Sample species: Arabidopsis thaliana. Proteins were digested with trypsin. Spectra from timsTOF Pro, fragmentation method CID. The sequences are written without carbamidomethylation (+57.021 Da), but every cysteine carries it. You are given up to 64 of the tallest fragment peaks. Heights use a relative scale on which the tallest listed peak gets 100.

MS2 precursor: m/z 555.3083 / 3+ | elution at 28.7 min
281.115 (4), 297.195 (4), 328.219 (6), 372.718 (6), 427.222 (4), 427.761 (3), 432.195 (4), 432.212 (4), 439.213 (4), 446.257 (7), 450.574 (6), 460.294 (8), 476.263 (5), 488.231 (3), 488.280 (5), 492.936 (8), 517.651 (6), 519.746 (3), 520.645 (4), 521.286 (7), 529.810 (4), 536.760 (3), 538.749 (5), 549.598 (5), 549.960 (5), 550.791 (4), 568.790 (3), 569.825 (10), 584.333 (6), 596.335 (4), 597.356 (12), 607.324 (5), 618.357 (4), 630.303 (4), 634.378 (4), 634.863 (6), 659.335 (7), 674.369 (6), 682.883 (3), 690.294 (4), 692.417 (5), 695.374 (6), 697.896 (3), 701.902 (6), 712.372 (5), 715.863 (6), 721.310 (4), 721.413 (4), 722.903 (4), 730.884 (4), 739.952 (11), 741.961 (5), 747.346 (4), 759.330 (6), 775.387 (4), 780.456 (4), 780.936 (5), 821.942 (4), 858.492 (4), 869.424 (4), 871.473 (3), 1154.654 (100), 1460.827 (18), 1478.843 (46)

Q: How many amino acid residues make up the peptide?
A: A total of 15 residues.

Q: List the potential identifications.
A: NAPNIPAKNFHALTR, probability 0.99

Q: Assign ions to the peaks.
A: 297.195 int PAK; 372.718 y6^2; 460.294 y4; 597.356 y5; 607.324 b6; 634.378 y11^2; 682.883 y12-NH3^2; 695.374 int PAKNFH; 1154.654 y10; 1460.827 y13-H2O; 1478.843 y13

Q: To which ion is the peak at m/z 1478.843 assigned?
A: m/z 1478.843, ion y13, the last 13 residues (PNIPAKNFHALTR), charge 1+.